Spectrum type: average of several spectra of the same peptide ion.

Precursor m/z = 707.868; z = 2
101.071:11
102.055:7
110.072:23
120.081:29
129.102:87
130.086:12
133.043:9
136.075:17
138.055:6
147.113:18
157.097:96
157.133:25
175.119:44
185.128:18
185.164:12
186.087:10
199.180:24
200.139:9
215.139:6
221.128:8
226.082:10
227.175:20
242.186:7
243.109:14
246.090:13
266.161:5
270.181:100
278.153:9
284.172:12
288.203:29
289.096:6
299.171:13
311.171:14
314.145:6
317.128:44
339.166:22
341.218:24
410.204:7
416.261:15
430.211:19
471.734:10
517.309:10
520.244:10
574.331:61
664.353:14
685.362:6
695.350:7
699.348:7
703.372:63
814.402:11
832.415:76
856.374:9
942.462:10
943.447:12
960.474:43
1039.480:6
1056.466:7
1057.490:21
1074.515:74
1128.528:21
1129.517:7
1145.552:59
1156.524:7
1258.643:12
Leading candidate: (+43.01)-LLANQEEGTQIR
Confidence: near certain, 99%
Next best: -
Modified residues: carbamylation on the N-terminus
Elemental formula: C58H99N19O22
Monoisotopic mass: 1413.7212 Da
Backbone bonds with an ion: 11 of 11
Organism: Escherichia coli
Marked peaks:
101.071:11 "immonium Q"
102.055:7 "immonium E"
110.072:23 "?"
120.081:29 "?"
129.102:87 "a1"
130.086:12 "?"
133.043:9 "?"
136.075:17 "?"
138.055:6 "?"
147.113:18 "?"
157.097:96 "b1"
157.133:25 "internal-LA-CO"
175.119:44 "y1"
185.128:18 "internal-LA"
185.164:12 "?"
186.087:10 "internal-AN"
199.180:24 "?"
200.139:9 "?"
215.139:6 "?"
221.128:8 "?"
226.082:10 "?"
227.175:20 "?"
242.186:7 "a2"
243.109:14 "internal-NQ"
246.090:13 "?"
266.161:5 "?"
270.181:100 "b2"
278.153:9 "?"
284.172:12 "?"
288.203:29 "y2"
289.096:6 "?"
299.171:13 "internal-LAN"
311.171:14 "?"
314.145:6 "internal-ANQ"
317.128:44 "?"
339.166:22 "?"
341.218:24 "b3"
410.204:7 "?"
416.261:15 "y3"
430.211:19 "?"
471.734:10 "y8-H2O 2+"
517.309:10 "y4"
520.244:10 "?"
574.331:61 "y5"
664.353:14 "?"
685.362:6 "y6-H2O"
695.350:7 "?"
699.348:7 "parent-NH3 2+"
703.372:63 "y6"
814.402:11 "y7-H2O"
832.415:76 "y7"
856.374:9 "?"
942.462:10 "y8-H2O"
943.447:12 "y8-NH3"
960.474:43 "y8"
1039.480:6 "?"
1056.466:7 "?"
1057.490:21 "y9-NH3"
1074.515:74 "y9"
1128.528:21 "y10-NH3"
1129.517:7 "y10-NH3 iso1"
1145.552:59 "y10"
1156.524:7 "?"
1258.643:12 "y11"

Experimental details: The biological material was derived from Escherichia coli. Fragmentation: HCD.